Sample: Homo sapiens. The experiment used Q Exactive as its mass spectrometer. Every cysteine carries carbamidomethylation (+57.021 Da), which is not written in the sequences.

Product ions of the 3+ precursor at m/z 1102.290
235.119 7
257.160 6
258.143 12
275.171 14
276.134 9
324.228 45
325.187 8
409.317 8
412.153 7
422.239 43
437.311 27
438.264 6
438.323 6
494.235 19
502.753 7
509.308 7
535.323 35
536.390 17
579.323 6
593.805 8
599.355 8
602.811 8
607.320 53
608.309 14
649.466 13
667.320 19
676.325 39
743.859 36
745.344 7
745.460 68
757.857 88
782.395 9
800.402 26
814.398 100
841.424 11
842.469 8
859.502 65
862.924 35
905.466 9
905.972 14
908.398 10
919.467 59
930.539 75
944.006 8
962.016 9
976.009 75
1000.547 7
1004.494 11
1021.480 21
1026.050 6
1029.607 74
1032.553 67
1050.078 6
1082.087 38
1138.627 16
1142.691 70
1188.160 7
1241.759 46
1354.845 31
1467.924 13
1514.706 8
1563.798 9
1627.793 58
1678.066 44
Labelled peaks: y2 (275.171); y3 (422.239); y4 (535.323); y6 (745.460); y7 (859.502); y8 (930.539); y9 (1029.607); y10 (1142.691); y11 (1241.759); y12 (1354.845); y13 (1467.924); y15 (1678.066); b5 (494.235); b6 (607.320); b8 (841.424); b9 (1004.494); b9++ (502.753); b11++ (602.811); b12++ (676.325); b13 (1514.706); b13++ (757.857); b14 (1627.793); b14++ (814.398); b15++ (862.924); b16++ (919.467); b17++ (976.009); b18++ (1032.553); b19++ (1082.087); b20++ (1138.627); b21++ (1188.160); y2-H2O (257.160); y7-NH3 (842.469); b11-H2O++ (593.805); b12-H2O++ (667.320); b14-CH4SO (1563.798); a3 (258.143); a6 (579.323); PH internal (235.119); FQ internal (276.134); LPL internal (324.228); NPI internal (325.187); TM[Oxidation]Y internal (412.153); LPLL internal (437.311); NPIL internal (438.264); PILFQ internal (599.355); PLLLVL internal (649.466); LPLL internal isotope (438.323)
Peptide: GLDHAIPHYVTM[Oxidation]YLPLLLVLVANPILFQK - high
Calculated mass: 3303.8457 Da
Matched intensity: 87%
From protein: G-protein coupled receptor 143 (GPR143, P51810)
Protein positions: 187-215
Organism: Homo sapiens